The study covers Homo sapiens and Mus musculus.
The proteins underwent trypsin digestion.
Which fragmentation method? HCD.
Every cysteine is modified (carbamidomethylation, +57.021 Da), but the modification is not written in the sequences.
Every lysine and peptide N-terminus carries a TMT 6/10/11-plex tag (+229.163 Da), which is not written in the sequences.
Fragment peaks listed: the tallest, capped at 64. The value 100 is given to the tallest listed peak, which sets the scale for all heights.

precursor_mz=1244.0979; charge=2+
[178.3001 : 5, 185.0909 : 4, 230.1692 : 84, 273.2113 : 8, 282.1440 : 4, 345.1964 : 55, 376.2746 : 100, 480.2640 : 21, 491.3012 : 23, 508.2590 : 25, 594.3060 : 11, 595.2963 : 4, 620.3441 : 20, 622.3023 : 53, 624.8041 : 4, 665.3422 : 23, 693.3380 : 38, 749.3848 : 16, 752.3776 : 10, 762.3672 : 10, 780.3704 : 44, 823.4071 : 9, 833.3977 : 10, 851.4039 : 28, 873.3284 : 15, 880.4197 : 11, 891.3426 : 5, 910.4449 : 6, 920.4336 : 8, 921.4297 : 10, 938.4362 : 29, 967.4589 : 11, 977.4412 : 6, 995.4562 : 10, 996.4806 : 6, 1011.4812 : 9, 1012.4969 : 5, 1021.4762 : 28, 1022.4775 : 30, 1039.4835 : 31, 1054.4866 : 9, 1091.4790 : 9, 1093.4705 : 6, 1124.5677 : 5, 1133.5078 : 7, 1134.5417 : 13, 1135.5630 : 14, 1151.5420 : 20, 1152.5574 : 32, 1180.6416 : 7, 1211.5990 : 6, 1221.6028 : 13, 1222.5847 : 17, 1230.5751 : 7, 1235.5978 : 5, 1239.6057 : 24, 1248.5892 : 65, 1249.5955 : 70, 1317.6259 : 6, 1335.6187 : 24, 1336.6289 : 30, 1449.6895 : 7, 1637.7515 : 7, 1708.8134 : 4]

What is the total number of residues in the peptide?
Residues: 19.

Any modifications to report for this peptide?
None to report.

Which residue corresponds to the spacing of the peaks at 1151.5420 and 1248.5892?
The residue matching the gap of 97.0472 is proline (P), residue mass 97.0528.

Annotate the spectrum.
int SP at 185.0909, whole tag at 230.1692, int SPP at 282.1440, b1 at 345.1964, y1 at 376.2746, a2 at 480.2640, y2 at 491.3012, b2 at 508.2590, a3 at 594.3060, y3 at 620.3441, b3 at 622.3023, y9^2 at 624.8041, a4 at 665.3422, b4 at 693.3380, y4 at 749.3848, a5 at 752.3776, b5-H2O at 762.3672, b5 at 780.3704, a6 at 823.4071, b6-H2O at 833.3977, b6 at 851.4039, y5 at 880.4197, a7 at 910.4449, b7-H2O at 920.4336, b7 at 938.4362, y6 at 967.4589, b8-H2O at 1021.4762, b8-H2O M+1 at 1022.4775, b8 at 1039.4835, y7 at 1054.4866, a9 at 1124.5677, y8 at 1151.5420, b9 at 1152.5574, a10 at 1211.5990, b10-H2O at 1221.6028, b10-NH3 at 1222.5847, y9-H2O at 1230.5751, precursor-NH3^2 at 1235.5978, b10 at 1239.6057, y9 at 1248.5892, y9 M+1 at 1249.5955, y10-H2O at 1317.6259, y10 at 1335.6187, y10 M+1 at 1336.6289

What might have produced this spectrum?
DYNASASTISPPSSMEEDK
Estimated confidence: 99%

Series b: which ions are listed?
b1, b2, b3, b4, b5, b6, b7, b8, b9 and b10.

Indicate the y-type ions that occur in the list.
y1, y2, y3, y4, y5, y6, y7, y8, y9 and y10.

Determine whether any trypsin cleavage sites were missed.
None present.

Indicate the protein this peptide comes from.
Microtubule-associated protein 1B (MAP1B, P46821, Homo sapiens), residues 1199 to 1217; it is shared, with other genes numbering 1.